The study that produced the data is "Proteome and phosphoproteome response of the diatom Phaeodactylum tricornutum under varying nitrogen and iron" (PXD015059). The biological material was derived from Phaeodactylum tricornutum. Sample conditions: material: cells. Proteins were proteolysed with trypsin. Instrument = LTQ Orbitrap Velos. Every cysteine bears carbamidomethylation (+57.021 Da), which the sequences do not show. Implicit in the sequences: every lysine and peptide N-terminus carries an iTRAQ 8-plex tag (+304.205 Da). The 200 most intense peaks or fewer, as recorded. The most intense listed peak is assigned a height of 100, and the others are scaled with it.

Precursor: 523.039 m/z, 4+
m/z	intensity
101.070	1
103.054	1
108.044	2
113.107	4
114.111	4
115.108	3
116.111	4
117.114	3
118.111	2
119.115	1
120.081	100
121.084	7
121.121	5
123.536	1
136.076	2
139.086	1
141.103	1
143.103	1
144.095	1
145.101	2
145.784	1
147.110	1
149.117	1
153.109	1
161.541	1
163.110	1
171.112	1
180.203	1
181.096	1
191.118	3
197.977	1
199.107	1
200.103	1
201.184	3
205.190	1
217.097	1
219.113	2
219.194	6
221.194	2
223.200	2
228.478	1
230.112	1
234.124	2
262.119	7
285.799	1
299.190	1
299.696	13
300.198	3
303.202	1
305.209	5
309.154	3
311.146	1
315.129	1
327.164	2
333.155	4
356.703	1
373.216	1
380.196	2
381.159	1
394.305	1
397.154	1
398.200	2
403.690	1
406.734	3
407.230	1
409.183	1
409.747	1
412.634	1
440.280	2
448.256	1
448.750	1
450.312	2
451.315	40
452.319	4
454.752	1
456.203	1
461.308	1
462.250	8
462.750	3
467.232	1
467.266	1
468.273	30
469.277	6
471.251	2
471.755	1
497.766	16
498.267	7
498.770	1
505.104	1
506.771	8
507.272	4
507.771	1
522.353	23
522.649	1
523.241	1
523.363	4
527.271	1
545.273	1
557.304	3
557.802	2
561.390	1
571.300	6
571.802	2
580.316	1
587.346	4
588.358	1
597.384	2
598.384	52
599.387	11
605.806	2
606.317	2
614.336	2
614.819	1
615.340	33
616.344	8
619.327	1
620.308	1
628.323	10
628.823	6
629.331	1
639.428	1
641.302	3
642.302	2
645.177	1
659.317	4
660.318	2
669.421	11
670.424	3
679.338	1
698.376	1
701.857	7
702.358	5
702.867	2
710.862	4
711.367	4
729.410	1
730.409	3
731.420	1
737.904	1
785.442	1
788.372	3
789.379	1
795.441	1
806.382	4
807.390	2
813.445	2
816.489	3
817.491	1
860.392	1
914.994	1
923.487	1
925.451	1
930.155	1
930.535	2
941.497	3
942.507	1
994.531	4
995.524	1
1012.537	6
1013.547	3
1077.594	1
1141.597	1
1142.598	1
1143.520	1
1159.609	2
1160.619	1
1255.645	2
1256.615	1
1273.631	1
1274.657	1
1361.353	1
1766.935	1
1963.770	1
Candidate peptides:
#1 YFPTQAFNFAFK	secure
Theoretical neutral mass: 2088.1294 Da | Backbone bonds with an ion: 10 of 11 | Protein's organism: Phaeodactylum tricornutum | Measured neutral mass: 2088.127 Da | Residues the ladder does not order: P3-T4
Assignments: y2+ (598.384); y1+ (451.315); b2+ (615.340); b1+ (468.273); y2++ (299.696); y2+ 13C (599.387); y3+ (669.421); b2+ 13C (616.344); internal FN (262.119); b6+ (1012.537); b1+ 13C (469.277); tag reporter (121.121); whole tag (305.209); y1+ 13C (452.319); internal PTQAFN (659.317); tag reporter (116.111); a2+ (587.346); internal AFN (333.155); tag reporter (114.111); b6-H2O+ (994.531); tag reporter (113.107); b5+ (941.497); y2++ 13C (300.198); tag reporter (115.108); b6+ 13C (1013.547); y3+ 13C (670.424); internal AF-CO (191.118); internal PTQ-H2O (309.154); y4+ (816.489); tag reporter (117.114); internal PTQ (327.164); b8-H2O+ (1255.645); a1+ (440.280); internal FN-CO (234.124); y5+ (930.535); imm Y (136.076); internal AF (219.113); internal PTQA (398.200); b7+ (1159.609); internal PTQAFN 13C (660.318); b4+ (813.445); tag reporter (118.111); b5+ 13C (942.507); b5-H2O+ (923.487); b8+ (1273.631); internal PTQAF (545.273); b7-H2O+ (1141.597); tag reporter (119.115); y10++ (737.904); internal QA (200.103); internal PT (199.107); imm Q (101.070); y6+ (1077.594); internal PT-CO (171.112); b8-NH3+ (1256.615); internal PT-H2O (181.096); b4-H2O+ (795.441); b7-H2O+ 13C (1142.598); a4+ (785.442); y4+ 13C (817.491); internal TQ (230.112); b7+ 13C (1160.619); internal FNF (409.183)